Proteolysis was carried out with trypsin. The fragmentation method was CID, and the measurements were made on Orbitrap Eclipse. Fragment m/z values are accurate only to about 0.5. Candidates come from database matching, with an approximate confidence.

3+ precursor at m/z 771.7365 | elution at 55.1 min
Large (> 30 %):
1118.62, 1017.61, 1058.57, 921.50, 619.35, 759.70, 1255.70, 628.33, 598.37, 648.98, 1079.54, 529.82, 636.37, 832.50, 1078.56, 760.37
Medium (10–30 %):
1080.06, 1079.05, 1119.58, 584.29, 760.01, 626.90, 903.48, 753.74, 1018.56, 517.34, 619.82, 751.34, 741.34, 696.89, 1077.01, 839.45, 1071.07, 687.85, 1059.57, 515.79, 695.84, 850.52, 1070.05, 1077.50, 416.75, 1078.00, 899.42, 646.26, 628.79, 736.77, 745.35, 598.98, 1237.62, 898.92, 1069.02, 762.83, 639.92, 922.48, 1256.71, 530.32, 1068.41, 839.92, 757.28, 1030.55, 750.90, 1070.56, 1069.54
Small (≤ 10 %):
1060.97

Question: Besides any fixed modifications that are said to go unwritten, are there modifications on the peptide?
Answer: Yes. To report: a TMTpro tag on the N-terminus.

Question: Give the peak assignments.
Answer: 517.34 [y4]; 646.26 [y5 +E]; 745.35 [y6 +V]; 832.50 [y7 +S]; 1017.61 [y9 +GQ]; 1118.62 [y10 +T]; 1255.70 [y11 +H]; 628.33 [y11++]; 696.89 [y12++ +H]; 839.45 [y15++ +LTA]; 636.37 [b3 +[+304.2071]-MAE]; 850.52 [b5 +LT]; 921.50 [b6 +A]; 1058.57 [b7 +H]; 529.82 [b7++]; 598.37 [b8++ +H]; 648.98 [b9++ +T]; 741.34 [b11++ +GQ]; 898.92 [b14++ +SVE]; 1070.05 [b17++ +QIT]; 903.48 [b6-H2O]; 639.92 [b9-H2O++]; 922.48 [b6 isotope]; 1018.56 [y9 isotope]; 1059.57 [b7 isotope]; 1119.58 [y10 isotope]; 1256.71 [y11 isotope]

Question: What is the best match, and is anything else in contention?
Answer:
* [+304.2071]-MAELTAHHTGQSVEQITR (0.99)

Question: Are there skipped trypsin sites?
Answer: No, none.

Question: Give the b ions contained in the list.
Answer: b3, b5, b6, b7, b8, b9, b11, b14 and b17.